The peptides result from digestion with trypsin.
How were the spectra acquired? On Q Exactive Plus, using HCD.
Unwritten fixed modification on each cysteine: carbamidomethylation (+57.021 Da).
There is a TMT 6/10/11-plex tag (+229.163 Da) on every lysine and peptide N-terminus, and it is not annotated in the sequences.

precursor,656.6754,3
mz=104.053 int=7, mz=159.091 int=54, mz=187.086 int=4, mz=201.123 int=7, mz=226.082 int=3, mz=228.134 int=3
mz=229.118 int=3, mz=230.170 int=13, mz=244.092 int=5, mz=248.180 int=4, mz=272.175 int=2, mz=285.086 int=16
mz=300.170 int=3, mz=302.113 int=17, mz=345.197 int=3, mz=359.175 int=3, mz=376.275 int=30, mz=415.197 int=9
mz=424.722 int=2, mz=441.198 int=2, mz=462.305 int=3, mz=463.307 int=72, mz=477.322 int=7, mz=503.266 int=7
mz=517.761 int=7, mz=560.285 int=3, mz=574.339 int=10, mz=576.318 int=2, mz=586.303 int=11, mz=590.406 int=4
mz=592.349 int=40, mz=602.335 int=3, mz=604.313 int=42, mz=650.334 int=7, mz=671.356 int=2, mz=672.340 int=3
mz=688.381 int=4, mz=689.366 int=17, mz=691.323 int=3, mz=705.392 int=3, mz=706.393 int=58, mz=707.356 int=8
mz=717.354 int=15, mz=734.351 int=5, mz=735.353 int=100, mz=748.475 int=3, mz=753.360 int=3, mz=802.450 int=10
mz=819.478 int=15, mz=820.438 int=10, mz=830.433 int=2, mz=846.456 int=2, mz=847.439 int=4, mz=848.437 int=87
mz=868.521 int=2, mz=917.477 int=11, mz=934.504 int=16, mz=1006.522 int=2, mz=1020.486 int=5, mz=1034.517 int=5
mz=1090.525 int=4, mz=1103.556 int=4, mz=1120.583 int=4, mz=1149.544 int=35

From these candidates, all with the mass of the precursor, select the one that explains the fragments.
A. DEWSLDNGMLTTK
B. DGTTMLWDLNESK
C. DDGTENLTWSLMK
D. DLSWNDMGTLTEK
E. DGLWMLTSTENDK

Selected: B, DGTTMLWDLNESK.

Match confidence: 0.99
Fragment assignments: 735.353 is b5, 848.437 is b6, 463.307 is y2, 706.393 is y4, 159.091 is immonium W, 604.313 is b4, 592.349 is y3, 1149.544 is b8, 376.275 is y1, 689.366 is y4-NH3, 302.113 is int WD, 934.504 is y6, 819.478 is y5, 230.170 is cleaved tag, 586.303 is b4-H2O, 917.477 is y6-NH3, 820.438 is a6, 574.339 is y3-H2O, 802.450 is y5-NH3, 415.197 is int LWD, 707.356 is a5, 104.053 is immonium M, 201.123 is int DL-CO, 503.266 is b3, 1034.517 is b7, 244.092 is int NE, 688.381 is y4-H2O, 1120.583 is y7, 1103.556 is y7-NH3, 300.170 is int LW, 226.082 is int NE-H2O, 228.134 is int LN, 345.197 is b1, 229.118 is int DL, 576.318 is a4, 830.433 is b6-H2O, 1006.522 is a7, 272.175 is int LW-CO